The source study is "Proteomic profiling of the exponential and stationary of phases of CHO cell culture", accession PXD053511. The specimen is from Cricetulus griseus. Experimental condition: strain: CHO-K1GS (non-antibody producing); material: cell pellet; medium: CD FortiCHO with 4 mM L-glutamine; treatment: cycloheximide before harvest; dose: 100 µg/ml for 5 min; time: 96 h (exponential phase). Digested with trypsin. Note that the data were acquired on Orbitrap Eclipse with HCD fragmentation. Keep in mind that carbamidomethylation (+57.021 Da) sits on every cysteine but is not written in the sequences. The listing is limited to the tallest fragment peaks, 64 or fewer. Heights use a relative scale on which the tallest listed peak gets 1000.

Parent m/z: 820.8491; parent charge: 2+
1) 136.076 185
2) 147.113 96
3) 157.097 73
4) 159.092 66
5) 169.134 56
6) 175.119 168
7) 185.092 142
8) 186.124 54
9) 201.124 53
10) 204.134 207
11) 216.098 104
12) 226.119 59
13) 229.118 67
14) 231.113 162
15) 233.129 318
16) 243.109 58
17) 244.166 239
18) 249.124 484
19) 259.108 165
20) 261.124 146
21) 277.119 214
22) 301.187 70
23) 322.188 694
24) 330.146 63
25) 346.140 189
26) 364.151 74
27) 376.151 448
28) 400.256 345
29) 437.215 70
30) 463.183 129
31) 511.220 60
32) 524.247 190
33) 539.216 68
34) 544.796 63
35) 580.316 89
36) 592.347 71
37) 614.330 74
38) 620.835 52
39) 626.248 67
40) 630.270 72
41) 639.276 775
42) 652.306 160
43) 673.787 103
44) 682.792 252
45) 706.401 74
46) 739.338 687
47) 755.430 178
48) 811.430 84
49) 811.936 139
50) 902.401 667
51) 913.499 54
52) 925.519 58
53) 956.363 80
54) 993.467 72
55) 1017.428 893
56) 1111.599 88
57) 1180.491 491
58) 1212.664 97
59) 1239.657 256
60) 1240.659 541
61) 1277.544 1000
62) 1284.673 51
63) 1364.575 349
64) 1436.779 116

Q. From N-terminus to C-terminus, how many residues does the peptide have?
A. Residues: 13.

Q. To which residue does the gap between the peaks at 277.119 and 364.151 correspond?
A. The separation is 87.032, consistent with serine (S) at residue mass 87.032.

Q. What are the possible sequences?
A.
* EFSPYDYSQSDFR, very strong, 99%

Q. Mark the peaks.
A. 175.12 y1, 322.19 y2, 437.22 y3, 524.25 y4, 652.31 y5, 739.34 y6, 902.40 y7, 1017.43 y8, 1180.49 y9, 1277.54 y10, 639.28 y10^2+, 1364.58 y11, 682.79 y11^2+, 277.12 b2, 364.15 b3, 630.27 y10-18^2+, 673.79 y11-18^2+, 259.11 b2-18, 346.14 b3-18, 249.12 a2, 157.10 internal SP-28, 185.09 internal SP, 216.10 internal SQ, 233.13 internal PY-28, 261.12 internal PY, 376.15 internal PYD, 463.18 internal SPYD, 539.22 internal PYDY, 626.25 internal PYDYS, 136.08 immonium Y

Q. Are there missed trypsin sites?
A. None were missed.

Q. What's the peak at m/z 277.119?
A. The ion b2 gives the peak at m/z 277.119; it corresponds to the first 2 residues (EF), charge 1+.